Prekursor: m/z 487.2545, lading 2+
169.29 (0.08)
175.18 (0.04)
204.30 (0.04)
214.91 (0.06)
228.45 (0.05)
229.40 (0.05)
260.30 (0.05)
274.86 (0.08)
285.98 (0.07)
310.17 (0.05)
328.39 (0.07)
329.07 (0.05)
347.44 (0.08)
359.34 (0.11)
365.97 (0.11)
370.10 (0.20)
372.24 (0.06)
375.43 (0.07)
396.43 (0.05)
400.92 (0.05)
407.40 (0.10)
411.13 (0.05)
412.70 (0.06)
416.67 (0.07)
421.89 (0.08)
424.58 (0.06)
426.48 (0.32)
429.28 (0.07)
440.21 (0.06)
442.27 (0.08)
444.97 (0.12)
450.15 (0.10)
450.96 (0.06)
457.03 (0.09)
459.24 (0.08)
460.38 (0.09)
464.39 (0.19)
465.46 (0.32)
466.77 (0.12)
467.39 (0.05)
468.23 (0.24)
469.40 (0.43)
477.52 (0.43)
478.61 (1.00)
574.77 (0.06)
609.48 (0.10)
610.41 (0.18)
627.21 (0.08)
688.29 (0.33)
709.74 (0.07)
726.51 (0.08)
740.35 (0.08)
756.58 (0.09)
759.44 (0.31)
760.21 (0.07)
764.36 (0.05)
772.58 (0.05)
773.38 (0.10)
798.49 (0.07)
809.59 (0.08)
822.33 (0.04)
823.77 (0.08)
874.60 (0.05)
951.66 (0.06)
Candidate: VDANNIEAK
ID confidence: 99%
Other contenders: none
Modified residues: none
Monoisotopic mass: 972.4876 Da
Taxon: Serendipita vermifera
Order not fixed by the main ion series: A8-K9
Peak labels:
ion	m/z
precursor-H2O 2+	478.61
y6	688.29
y7	759.44
b6-NH3	610.41
b6-H2O	609.48
b7	756.58
y4	460.38
y4-H2O	442.27
y3	347.44
b8-H2O	809.59
y8	874.60

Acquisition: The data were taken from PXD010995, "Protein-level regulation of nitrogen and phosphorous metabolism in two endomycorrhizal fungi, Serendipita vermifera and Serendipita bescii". The sample was sourced from Serendipita vermifera MAFF 305830. Experimental condition: method: 2D LC-MS/MS, LTQ Orbitrap. Protease for the digest: trypsin. Low-resolution MS/MS; allow 0.5 m/z on fragment masses.